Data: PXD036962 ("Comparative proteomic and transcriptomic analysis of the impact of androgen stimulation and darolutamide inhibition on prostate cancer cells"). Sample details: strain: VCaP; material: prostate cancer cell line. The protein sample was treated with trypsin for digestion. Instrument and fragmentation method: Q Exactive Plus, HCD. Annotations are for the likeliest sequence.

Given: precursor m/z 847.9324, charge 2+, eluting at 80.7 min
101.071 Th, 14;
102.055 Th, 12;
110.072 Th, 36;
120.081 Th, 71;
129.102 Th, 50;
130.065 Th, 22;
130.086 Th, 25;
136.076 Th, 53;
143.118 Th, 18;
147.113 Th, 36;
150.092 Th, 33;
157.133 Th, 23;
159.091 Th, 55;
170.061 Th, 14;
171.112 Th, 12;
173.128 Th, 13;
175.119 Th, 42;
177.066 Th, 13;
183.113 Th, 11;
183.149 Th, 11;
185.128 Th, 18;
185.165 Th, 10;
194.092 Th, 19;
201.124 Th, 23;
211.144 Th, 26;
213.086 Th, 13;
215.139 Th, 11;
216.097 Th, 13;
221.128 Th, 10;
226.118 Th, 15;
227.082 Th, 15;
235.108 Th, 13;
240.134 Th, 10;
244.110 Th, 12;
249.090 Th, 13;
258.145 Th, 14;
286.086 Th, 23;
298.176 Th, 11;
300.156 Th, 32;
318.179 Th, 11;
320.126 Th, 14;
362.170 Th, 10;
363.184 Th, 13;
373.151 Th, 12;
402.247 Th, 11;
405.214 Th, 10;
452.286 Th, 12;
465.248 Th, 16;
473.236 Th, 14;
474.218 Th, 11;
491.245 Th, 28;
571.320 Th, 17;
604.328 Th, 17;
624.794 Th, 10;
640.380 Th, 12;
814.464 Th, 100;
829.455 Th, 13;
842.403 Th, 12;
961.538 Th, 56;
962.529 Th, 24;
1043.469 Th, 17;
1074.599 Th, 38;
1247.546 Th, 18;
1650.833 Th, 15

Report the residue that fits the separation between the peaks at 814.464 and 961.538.
The residue mass of phenylalanine (F) is 147.068, which matches the gap of 147.074.

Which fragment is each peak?
y1 +K = 147.113 | y3 +SE = 363.184 | y4 +Q = 491.245 | y5 +I = 604.328 | y7 +PL = 814.464 | y8 +F = 961.538 | b2 +WG = 244.110 | b3 +E = 373.151 | y1-H2O = 129.102 | y1-NH3 = 130.086 | y2-H2O = 258.145 | y4-H2O = 473.236 | y4-NH3 = 474.218 | internal PLIQ = 452.286 | Q immonium = 101.071 | E immonium = 102.055 | F immonium = 120.081 | W immonium = 159.091

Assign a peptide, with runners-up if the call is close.
WGETM(+15.99)IFPLIQSEK - 0.90
Probably co-isolated: IADFGFSNEFTFGNK (2+), giving b2 = 185.128 | b3 = 300.156 | y3 = 318.179 | y4 = 465.248 | y7 = 842.403